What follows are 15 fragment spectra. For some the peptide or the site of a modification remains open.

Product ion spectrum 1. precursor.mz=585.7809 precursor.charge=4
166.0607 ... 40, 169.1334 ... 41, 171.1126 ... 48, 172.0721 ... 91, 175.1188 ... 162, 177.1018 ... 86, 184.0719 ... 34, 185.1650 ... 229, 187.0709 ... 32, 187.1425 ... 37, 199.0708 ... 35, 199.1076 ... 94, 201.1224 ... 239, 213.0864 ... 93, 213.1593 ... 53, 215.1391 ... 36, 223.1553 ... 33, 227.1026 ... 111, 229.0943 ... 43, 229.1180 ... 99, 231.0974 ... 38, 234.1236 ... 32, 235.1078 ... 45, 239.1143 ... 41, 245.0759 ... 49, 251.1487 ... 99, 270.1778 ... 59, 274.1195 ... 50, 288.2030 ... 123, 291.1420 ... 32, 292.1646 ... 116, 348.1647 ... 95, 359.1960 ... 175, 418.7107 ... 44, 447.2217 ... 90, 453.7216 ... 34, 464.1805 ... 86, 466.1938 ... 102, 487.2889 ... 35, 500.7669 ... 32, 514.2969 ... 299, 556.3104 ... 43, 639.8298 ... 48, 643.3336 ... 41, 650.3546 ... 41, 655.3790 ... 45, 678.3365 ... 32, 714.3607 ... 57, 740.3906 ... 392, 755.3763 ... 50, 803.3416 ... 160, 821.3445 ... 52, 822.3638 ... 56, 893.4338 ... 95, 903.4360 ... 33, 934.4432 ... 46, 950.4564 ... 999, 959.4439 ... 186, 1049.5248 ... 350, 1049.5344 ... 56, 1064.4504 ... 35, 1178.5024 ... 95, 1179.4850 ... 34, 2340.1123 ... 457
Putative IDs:
1) GGGGFSDKDLEDIVGGGEYKPDK (0.99)
Molecular formula: C101H154N26O38
Calculated monoisotopic mass: 2339.0917 Da
Source protein: CD99 antigen-like protein 2 (CD99L2, Q8TCZ2)
Species: Homo sapiens
Specificity: one end was not made by the enzyme
Stretches of unproven order: F5-D9, E11-D12, G17-E18, P21-K23
Assigned peaks:
172.07 b3
229.09 b4
359.20 y3
418.71 y7(2+)
447.22 y8(2+)
487.29 y4
650.35 y5
803.34 b9-H2O
821.34 b9
893.43 y8
934.44 b10
950.46 y9
1049.52 y10
1178.50 b12
2340.11 p

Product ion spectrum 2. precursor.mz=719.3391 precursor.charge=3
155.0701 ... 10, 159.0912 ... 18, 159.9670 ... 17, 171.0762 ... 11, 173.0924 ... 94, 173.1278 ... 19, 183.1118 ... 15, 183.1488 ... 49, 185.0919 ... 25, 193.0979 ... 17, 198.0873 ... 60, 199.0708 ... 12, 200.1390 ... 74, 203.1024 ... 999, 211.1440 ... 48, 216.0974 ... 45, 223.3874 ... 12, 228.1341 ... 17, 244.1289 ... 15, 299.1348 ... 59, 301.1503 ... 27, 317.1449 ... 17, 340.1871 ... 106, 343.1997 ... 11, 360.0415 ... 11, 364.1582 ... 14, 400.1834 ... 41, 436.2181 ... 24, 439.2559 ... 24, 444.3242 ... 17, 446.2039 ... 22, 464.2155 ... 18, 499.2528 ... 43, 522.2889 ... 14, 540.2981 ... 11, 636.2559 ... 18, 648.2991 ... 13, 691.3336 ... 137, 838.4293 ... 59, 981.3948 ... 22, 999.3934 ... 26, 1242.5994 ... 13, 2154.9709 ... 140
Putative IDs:
1) TAAGYGDFSEPLEVTTNTVPS (0.90)
Molecular formula: C94H142N22O36
Calculated monoisotopic mass: 2154.9957 Da
Source protein: Ephrin type-A receptor 4 (EPHA4, P54764)
Species: Homo sapiens
Specificity: one end was not made by the enzyme
Stretches of unproven order: T1-A2, G6-D7, F8-E10, P11-V19, P20-S21
Assigned peaks:
173.09 b2
183.15 internal PL-CO
185.09 y2-H2O
198.09 internal TN-H2O
203.10 y2
211.14 internal PL
216.10 internal TN
244.13 b3
299.13 internal TTN-H2O
301.15 b4
317.14 internal TTN
340.19 internal EPL
436.22 a5
439.26 internal PLEV
446.20 b5-H2O
464.22 b5
499.25 y5-H2O
540.30 internal PLEVT
636.26 b7
981.39 b10-H2O
999.39 b10

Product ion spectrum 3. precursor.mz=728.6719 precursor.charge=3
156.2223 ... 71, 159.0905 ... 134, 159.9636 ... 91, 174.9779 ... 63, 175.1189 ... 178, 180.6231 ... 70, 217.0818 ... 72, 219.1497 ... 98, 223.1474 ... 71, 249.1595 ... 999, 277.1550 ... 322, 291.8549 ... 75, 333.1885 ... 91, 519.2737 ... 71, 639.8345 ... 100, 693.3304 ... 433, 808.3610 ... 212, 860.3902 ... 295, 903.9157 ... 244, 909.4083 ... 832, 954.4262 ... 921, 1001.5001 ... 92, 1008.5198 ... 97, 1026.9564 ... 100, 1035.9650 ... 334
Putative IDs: unassigned

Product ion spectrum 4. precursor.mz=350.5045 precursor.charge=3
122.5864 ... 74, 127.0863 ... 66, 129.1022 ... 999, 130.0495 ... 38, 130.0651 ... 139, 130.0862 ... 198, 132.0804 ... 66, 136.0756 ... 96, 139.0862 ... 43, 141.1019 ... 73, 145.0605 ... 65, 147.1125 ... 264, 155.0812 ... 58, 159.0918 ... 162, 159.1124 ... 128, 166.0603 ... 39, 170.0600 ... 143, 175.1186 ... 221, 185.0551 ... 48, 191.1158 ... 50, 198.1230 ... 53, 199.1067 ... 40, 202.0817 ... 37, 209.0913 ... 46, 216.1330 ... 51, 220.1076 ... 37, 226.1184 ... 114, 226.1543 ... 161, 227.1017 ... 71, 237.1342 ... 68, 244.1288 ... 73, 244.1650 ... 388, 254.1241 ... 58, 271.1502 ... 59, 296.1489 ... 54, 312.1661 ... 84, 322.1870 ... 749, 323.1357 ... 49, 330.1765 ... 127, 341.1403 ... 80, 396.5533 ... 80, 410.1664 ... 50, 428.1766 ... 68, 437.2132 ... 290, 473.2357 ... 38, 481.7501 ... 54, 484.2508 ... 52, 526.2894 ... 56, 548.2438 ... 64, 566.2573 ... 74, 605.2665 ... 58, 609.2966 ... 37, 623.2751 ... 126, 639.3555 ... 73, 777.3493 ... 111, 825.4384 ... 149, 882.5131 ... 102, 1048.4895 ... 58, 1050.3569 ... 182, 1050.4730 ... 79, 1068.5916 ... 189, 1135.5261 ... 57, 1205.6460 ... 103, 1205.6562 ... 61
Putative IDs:
1) GSKGPGEDFR (0.99)
Molecular formula: C44H68N14O16
Calculated monoisotopic mass: 1048.4938 Da
Source protein: Prostaglandin-H2 D-isomerase (PTGDS, P41222)
Species: Homo sapiens
Specificity: one end was not made by the enzyme
Stretches of unproven order: G1-S2
Assigned peaks:
145.06 b2
175.12 y1
312.17 b4-H2O
322.19 y2
330.18 b4
437.21 y3
484.25 b6
548.24 y4-H2O
566.26 y4
605.27 y5-H2O
623.28 y5
777.35 y7

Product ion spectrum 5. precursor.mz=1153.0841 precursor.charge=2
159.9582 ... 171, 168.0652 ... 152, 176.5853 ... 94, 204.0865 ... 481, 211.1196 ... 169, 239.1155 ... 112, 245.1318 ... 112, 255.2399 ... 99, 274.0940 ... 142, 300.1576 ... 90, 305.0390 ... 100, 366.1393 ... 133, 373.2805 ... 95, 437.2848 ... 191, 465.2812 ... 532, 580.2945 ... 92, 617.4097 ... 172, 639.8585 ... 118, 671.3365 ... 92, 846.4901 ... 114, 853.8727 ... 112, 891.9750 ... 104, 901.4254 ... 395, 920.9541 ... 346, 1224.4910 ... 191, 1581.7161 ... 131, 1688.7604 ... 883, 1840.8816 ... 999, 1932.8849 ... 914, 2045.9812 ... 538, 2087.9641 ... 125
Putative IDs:
1) IITHPNFNGNTLDNDIMLIK and a sodium ion in place of a proton (+21.982 Da), position not fixed by the fragments (0.40)
Assigned peaks:
211.12 internal TH-CO
239.12 internal TH
245.13 internal IM
373.28 y3
437.28 a4
465.28 b4
617.41 y5
901.43 b16(2+)
920.95 y16(2+)
1688.76 b15
1840.88 y16
1932.88 b17
2045.98 b18

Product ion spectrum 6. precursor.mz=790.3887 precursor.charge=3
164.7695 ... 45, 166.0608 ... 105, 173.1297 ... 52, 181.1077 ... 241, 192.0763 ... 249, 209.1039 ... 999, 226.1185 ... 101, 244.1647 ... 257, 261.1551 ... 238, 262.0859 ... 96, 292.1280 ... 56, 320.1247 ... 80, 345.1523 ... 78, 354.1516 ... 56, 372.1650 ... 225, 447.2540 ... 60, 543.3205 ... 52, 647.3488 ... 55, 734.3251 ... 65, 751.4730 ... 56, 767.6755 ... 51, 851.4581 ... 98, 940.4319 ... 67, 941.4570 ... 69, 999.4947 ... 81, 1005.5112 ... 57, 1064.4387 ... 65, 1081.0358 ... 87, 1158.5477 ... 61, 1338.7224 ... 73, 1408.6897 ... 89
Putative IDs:
1) AHYGGFTVQN(+0.98)EANKYQISVNK (0.55)
2) AHYGGFTVQNEAN(+0.98)KYQISVNK (0.25)
3) AHYGGFTVQ(+0.98)NEANKYQISVNK (0.05)
Source protein: Fibrinogen beta chain (FGB, P02675)
Species: Homo sapiens
Assigned peaks for the leading candidate:
181.11 a2
209.10 b2
261.16 y2
292.13 internal YQ
354.15 b3-H2O
372.17 b3
447.25 y4
543.32 y5-NH3
647.35 y11(2+)
734.33 b7
851.46 y7
999.49 y18(2+)
1081.04 y19(2+)
1408.69 y12

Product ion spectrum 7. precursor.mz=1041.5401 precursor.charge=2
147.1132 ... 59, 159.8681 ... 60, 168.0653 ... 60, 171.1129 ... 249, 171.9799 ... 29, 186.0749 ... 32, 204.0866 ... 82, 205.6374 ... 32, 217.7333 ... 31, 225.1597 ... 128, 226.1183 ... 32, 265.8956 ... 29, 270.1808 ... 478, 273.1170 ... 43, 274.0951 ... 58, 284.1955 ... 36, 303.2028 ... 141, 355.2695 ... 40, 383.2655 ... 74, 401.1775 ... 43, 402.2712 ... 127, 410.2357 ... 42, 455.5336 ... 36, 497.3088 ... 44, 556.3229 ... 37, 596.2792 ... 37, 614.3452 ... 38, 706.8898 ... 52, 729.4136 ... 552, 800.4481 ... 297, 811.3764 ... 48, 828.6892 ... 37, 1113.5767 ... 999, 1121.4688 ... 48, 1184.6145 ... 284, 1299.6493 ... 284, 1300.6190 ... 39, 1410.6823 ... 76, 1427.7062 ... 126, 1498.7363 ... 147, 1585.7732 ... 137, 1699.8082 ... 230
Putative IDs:
1) VAVINSAQDAPSEAPTEVGVK (0.99)
Molecular formula: C89H148N24O33
Calculated monoisotopic mass: 2081.0641 Da
Source protein: Contactin-1 (CNTN1, Q12860)
Species: Homo sapiens
Specificity: one end was not made by the enzyme
Stretches of unproven order: V1-A2, P11-E13, P15-E17, G19-V20
Assigned peaks:
147.11 y1
171.11 b2
270.18 b3
273.12 internal NSA
284.20 internal AVI
303.20 y3
355.27 a4
383.27 b4
401.18 internal NSAQ
402.27 y4
497.31 b5
614.35 y6-H2O
729.41 y7
800.45 y8
1113.58 y11
1184.61 y12
1299.65 y13
1410.68 y14-NH3
1427.71 y14
1498.74 y15
1585.77 y16
1699.81 y17

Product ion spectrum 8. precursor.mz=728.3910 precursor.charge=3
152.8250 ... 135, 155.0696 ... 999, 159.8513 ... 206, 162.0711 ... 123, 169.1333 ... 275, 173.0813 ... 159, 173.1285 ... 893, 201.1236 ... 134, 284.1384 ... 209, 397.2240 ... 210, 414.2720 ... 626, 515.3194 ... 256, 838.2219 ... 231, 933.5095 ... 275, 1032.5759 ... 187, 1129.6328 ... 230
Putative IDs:
1) SLPAPWLSMAPVSW(+31.99)ITPGLK (0.40)
Assigned peaks:
173.13 a2
201.12 b2
284.14 internal PW
397.22 internal PWL
414.27 y4
515.32 y5
933.51 y8
1032.58 y9
1129.63 y10

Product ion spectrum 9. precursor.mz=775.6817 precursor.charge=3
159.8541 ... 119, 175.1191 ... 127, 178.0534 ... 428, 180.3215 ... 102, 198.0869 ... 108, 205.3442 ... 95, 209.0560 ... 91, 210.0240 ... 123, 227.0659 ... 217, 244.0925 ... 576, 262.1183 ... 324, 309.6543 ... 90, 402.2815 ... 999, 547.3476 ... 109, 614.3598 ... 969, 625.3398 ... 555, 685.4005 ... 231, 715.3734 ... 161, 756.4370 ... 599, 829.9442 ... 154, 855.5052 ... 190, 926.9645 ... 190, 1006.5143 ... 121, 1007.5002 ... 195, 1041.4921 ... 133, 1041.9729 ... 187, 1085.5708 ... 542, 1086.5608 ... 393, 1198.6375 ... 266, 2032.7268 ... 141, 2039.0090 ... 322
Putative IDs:
1) DQSGEYEC(+57.02)SALN(+0.98)DVAAPDVRK (0.85)
Molecular formula: C95H149N27O39S
Calculated monoisotopic mass: 2324.0227 Da
Source protein: Opioid-binding protein/cell adhesion molecule (OPCML, Q14982)
Species: Homo sapiens
Stretches of unproven order: D1-Q2, S3-A10, N12-D13, P17-D18, V19-K21
Assigned peaks:
227.07 b2-NH3
244.09 b2
402.28 y3
614.36 y5
685.40 y6
756.44 y7
855.51 y8
1041.49 y19(2+)
1085.57 y10
1198.64 y11

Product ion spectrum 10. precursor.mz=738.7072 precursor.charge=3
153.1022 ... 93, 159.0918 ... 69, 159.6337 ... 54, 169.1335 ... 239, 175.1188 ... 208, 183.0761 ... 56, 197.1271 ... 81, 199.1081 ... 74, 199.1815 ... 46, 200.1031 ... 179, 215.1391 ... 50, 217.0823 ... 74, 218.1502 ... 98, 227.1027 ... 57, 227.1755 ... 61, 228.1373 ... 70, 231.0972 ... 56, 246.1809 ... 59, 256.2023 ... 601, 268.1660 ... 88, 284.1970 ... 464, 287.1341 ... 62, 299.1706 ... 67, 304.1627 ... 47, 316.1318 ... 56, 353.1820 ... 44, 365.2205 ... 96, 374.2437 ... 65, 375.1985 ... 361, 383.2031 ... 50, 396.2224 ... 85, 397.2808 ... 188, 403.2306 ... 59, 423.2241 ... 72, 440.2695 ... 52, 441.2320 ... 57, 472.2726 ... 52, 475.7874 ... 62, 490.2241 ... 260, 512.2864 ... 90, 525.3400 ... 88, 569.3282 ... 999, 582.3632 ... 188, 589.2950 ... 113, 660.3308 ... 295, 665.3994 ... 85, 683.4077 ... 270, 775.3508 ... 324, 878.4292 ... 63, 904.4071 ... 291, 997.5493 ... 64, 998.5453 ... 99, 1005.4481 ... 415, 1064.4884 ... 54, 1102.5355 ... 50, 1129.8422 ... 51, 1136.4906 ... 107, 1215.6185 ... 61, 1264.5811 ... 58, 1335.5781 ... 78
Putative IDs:
1) (+57.02)-ILLQGTPVAQMTEDAVDAER (0.70)
Assigned peaks:
169.13 internal PV-CO
175.12 y1
197.13 internal PV
199.11 internal TP
199.18 internal LL-CO
200.10 internal AQ
227.18 internal LL
231.10 internal TE
256.20 a2
268.17 internal PVA
284.20 b2
287.13 y2-NH3
299.17 internal LQG
304.16 y2
375.20 y3
396.22 internal PVAQ
397.28 b3
490.22 y4
525.34 b4
582.36 b5
589.30 y5
660.33 y6
665.40 b6-H2O
683.41 b6
775.35 y7
904.41 y8
1005.45 y9
1136.49 y10
1335.58 y12

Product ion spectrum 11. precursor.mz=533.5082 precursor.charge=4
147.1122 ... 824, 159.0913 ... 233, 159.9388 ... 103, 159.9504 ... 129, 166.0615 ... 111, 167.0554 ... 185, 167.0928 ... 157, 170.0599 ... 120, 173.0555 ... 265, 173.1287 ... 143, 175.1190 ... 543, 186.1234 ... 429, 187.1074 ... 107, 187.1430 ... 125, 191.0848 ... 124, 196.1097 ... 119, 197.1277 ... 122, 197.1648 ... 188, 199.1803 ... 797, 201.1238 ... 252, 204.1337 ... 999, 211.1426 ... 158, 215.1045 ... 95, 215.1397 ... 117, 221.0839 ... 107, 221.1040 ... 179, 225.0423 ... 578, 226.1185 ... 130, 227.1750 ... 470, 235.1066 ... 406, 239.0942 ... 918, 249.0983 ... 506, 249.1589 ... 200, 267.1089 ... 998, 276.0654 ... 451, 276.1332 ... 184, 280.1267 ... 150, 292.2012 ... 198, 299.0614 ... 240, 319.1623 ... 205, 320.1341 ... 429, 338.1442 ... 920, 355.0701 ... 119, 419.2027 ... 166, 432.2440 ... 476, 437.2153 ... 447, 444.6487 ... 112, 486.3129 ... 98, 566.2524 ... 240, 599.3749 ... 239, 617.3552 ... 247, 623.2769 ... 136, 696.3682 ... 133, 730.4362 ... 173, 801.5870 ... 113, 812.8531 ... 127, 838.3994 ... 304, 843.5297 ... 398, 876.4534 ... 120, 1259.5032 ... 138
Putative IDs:
1) EHAVEGDC(+57.02)DFQLLK(+57.02)LDGK (0.75)
Assigned peaks:
147.11 y1
173.06 internal GD
186.12 y2-H2O
187.11 y2-NH3
199.18 internal LL-CO
204.13 y2
227.18 internal LL
249.10 b2-H2O
267.11 b2
276.07 internal DC(+57.02)
276.13 internal FQ
319.16 y3
320.13 b3-H2O
338.14 b3
419.20 b4-H2O
432.24 y4
437.22 b4
566.25 b5
617.36 y5
623.28 b6
730.44 y6
843.53 y7

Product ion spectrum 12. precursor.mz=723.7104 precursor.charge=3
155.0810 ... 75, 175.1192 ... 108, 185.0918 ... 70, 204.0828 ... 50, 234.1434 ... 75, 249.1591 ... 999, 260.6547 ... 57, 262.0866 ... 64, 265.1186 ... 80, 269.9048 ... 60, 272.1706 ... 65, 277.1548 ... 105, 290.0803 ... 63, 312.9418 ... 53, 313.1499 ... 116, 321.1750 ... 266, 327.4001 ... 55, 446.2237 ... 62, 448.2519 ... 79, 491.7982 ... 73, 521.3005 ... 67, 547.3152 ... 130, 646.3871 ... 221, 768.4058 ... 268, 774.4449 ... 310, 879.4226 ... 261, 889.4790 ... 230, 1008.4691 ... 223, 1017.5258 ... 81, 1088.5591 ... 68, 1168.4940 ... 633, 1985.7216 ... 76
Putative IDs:
1) KEWGPGLPSQAQDGAVVTATR isolated at M+1 (0.90)
Molecular formula: C94H150N28O31
Calculated monoisotopic mass: 2167.1022 Da
Source protein: Draxin (DRAXIN, Q8NBI3)
Species: Homo sapiens
Stretches of unproven order: K1-L7, P8-Q10, G14-A15, T18-T20
Assigned peaks:
175.12 y1
313.15 internal PSQ
448.25 y4
547.32 y5
646.39 y6
768.41 b7
774.44 y8
889.48 y9
1017.53 y10
1088.56 y11

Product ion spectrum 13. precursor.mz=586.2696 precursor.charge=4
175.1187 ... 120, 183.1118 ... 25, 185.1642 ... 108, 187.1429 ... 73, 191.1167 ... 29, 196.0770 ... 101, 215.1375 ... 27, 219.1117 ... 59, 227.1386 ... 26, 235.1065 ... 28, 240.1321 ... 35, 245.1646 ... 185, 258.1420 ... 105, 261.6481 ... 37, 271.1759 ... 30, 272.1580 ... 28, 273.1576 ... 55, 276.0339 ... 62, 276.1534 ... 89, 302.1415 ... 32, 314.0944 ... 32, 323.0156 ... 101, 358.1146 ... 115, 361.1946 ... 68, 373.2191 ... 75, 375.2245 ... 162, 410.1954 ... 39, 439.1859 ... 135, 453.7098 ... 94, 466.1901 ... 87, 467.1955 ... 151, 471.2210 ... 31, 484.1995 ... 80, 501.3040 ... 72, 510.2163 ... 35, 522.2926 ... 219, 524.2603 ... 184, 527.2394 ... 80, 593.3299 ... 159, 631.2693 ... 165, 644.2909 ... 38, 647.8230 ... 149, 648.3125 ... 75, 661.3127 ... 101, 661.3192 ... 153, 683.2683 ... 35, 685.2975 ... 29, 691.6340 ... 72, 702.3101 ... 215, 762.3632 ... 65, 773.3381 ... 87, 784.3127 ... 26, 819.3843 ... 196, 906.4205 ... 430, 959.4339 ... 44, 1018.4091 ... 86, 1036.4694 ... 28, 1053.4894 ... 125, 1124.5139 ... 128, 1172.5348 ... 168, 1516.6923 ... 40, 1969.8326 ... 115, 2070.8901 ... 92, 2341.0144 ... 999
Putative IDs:
1) SALTSDNHGATYAFSGTHYWR (0.99)
Molecular formula: C104H144N30O33
Calculated monoisotopic mass: 2341.0512 Da
Source protein: Hemopexin (HPX, P02790)
Species: Homo sapiens
Specificity: one end was not made by the enzyme
Stretches of unproven order: S1-L3, S5-H8, G9-T11
Assigned peaks:
175.12 y1
272.16 b3
361.19 y2
410.20 y6(2+)
453.71 y7(2+)
524.26 y3
527.24 y8(2+)
644.29 y10(2+)
661.32 y4
762.36 y5
819.38 y6
906.42 y7
1036.47 y8-NH3
1053.49 y8
1124.51 y9
1516.69 y13
1969.83 y17
2070.89 y18

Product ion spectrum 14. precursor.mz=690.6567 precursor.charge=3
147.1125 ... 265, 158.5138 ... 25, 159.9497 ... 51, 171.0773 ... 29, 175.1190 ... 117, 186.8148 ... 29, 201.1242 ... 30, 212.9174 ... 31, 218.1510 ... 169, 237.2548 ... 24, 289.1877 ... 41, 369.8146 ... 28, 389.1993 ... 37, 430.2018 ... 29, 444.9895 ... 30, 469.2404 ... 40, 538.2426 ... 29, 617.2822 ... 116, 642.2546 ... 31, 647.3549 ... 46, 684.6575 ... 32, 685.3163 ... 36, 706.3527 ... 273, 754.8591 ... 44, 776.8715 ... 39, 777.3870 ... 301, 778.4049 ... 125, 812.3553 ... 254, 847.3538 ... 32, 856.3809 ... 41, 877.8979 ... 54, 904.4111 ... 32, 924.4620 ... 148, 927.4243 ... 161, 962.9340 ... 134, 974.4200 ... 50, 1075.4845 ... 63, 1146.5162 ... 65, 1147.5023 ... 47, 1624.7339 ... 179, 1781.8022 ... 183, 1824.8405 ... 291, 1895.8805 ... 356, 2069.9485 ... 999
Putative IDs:
1) RLYGSEAFATDFQDSAAAK plus a sodium ion in place of a proton (+21.982 Da), site not determined (0.90)
Source protein: Alpha-1-antichymotrypsin (SERPINA3, P01011)
Species: Homo sapiens
Assigned peaks:
147.11 y1
201.12 y2-NH3
218.15 y2
289.19 y3
389.20 b7(2+)
430.20 y8(2+)
538.24 y10(2+)
684.66 p-H2O(3+)
706.35 b6
777.39 b7
812.36 b14(2+)
847.35 b15-NH3(2+)
924.46 b8
974.42 y9
1075.48 y10
1146.52 y11
1781.80 b16

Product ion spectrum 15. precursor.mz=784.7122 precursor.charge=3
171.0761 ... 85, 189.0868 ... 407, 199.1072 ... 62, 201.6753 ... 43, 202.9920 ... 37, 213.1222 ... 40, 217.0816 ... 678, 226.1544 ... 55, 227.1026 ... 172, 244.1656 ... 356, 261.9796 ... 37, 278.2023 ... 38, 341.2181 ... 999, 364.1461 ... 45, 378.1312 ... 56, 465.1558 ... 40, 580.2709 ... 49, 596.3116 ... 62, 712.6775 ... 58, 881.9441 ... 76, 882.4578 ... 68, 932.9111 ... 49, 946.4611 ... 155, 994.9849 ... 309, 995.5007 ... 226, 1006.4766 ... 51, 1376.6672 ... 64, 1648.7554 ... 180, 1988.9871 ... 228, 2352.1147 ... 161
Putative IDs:
1) SEFPESWLWNVEDLKEPPK and a sodium ion in place of a proton (+21.982 Da), position not fixed by the fragments (0.40)
Assigned peaks:
189.09 a2
199.11 internal PE-CO
217.08 b2
226.15 y2-H2O
227.10 internal PE
244.17 y2
341.22 y3
364.15 b3
881.94 y14(2+)
932.91 b15-H2O(2+)
946.46 y15(2+)
994.98 y16(2+)
1376.67 y11
1988.99 y16
2352.11 p

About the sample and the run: Sample from Homo sapiens. Enzyme: trypsin. Acquisition was done on Q Exactive. Fragment peaks have been charge-reduced to 1+ wherever their charge could be determined.